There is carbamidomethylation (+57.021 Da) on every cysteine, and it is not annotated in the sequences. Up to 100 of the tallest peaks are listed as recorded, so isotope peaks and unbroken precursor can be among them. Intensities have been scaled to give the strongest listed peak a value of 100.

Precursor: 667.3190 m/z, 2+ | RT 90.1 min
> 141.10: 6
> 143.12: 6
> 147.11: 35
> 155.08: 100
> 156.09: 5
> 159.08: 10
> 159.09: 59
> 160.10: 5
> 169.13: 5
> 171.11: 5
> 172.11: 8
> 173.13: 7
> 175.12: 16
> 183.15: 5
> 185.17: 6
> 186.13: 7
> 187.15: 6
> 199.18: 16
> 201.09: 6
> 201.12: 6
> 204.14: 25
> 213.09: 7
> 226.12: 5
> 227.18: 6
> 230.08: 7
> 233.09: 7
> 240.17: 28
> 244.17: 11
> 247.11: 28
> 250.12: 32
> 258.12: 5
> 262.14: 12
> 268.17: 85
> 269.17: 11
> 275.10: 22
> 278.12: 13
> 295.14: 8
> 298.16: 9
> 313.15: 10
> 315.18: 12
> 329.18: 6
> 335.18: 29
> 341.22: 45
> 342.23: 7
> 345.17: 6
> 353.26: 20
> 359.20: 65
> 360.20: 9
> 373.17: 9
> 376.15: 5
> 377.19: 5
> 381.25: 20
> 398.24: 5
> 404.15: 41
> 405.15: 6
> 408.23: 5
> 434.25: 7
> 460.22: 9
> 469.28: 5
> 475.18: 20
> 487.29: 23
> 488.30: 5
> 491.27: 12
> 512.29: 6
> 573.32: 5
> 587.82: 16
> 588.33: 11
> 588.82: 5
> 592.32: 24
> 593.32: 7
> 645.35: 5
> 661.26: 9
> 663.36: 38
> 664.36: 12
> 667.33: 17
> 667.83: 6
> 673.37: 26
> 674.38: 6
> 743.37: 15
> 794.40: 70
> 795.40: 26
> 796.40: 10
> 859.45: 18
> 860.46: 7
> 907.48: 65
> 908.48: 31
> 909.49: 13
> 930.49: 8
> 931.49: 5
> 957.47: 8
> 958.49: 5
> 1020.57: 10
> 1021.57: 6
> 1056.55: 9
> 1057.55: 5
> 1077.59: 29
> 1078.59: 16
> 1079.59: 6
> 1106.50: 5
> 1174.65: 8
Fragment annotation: [(147.11, "y1 +K"), (262.14, "y2 +D"), (359.20, "y3 +P"), (487.29, "y4 +K"), (673.37, "y5 +W"), (859.45, "y6 +W"), (930.49, "y7 +A"), (275.10, "b2 +[-17.0265]-QY"), (404.15, "b3 +E"), (475.18, "b4 +A"), (661.26, "b5 +W"), (469.28, "y4-H2O"), (247.11, "a2"), (376.15, "a3"), (159.09, "Imm-W"), (160.10, "Imm-W+i"), (360.20, "y3+i"), (405.15, "b3+i"), (488.30, "y4+i"), (860.46, "y6+i"), (931.49, "y7+i")]
Rank 1: [-17.0265]-QYEAWWKPDK (99%)
Theoretical neutral mass: 1332.6139 Da
Share of listed intensity explained: 26%
Cleavages seen: 8 of 9
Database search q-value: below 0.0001

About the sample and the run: Species sampled: Bombyx mori. Recorded for this sample: material: whole animal; time: egg, freshly laid (white); stage: egg. The protein sample was treated with trypsin for digestion. The instrument was Orbitrap Exploris 480, and the fragmentation method was HCD.